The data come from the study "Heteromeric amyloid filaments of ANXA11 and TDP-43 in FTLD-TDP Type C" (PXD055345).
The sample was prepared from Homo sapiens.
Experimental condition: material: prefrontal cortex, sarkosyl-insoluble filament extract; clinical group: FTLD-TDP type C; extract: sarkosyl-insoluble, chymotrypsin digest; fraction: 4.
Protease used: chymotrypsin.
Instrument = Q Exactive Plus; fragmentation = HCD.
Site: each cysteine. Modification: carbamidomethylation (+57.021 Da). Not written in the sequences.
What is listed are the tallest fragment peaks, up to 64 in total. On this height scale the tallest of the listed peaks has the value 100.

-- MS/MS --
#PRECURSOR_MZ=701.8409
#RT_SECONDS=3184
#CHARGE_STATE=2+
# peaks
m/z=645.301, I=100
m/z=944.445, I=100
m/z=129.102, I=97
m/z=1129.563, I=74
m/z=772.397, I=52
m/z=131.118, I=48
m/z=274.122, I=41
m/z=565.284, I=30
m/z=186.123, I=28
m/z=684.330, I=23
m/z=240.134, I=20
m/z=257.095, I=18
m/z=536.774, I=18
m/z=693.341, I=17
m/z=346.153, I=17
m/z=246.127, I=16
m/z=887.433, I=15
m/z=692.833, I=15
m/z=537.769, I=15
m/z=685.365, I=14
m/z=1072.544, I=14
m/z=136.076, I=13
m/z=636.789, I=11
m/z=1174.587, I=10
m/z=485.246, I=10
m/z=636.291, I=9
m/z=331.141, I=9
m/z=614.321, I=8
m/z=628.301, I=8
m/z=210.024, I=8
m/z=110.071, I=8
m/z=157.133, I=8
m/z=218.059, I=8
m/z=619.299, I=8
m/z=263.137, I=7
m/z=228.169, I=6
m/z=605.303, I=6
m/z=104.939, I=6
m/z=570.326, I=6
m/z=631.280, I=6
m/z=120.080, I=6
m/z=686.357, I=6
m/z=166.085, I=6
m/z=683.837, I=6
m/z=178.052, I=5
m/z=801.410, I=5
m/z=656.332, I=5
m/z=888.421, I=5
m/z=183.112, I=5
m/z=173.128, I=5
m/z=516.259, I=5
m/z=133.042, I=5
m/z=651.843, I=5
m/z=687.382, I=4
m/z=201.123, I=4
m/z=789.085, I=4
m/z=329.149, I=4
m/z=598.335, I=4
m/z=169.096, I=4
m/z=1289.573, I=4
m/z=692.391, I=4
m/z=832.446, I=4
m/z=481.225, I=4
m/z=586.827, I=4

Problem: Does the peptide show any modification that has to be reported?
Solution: No, none to report.

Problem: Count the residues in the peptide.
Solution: Residue count: 12.

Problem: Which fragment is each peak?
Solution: 166.09 -> y(1), 329.15 -> y(2), 485.25 -> y(3), 598.34 -> y(4), 685.37 -> y(5), 772.40 -> y(6), 887.43 -> y(7), 944.45 -> y(8), 1072.54 -> y(9), 536.77 -> y(9)++, 1129.56 -> y(10), 565.28 -> y(10)++, 645.30 -> y(11)++, 274.12 -> b(2), 331.14 -> b(3), 516.26 -> b(5), 631.28 -> b(6), 537.77 -> b(10)++, 619.30 -> b(11)++, 636.29 -> y(11)-H2O++, 636.79 -> y(11)-NH3++, 246.13 -> a(2), 692.83 -> p-H2O++, 173.13 -> int(SI-CO), 183.11 -> int(SI-H2O), 186.12 -> int(GK), 201.12 -> int(SI), 218.06 -> int(CG), 346.15 -> int(CGK), 120.08 -> F immonium, 133.04 -> C(cam) immonium, 136.08 -> Y immonium, 693.34 -> p-H2O++ isotope

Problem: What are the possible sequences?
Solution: LCGKGDSSIRYF
How sure: 0.99

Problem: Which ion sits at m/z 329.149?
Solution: m/z 329.149 is assigned as y(2), that is, the last 2 residues (YF), charge 1+.

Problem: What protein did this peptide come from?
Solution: Coronin-1C (CORO1C, Q9ULV4), residues 282 to 293 (not unique: other genes encoding it, 2).

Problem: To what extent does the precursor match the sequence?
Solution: The mass error is -2.7 ppm, as the calculated m/z is 701.8428.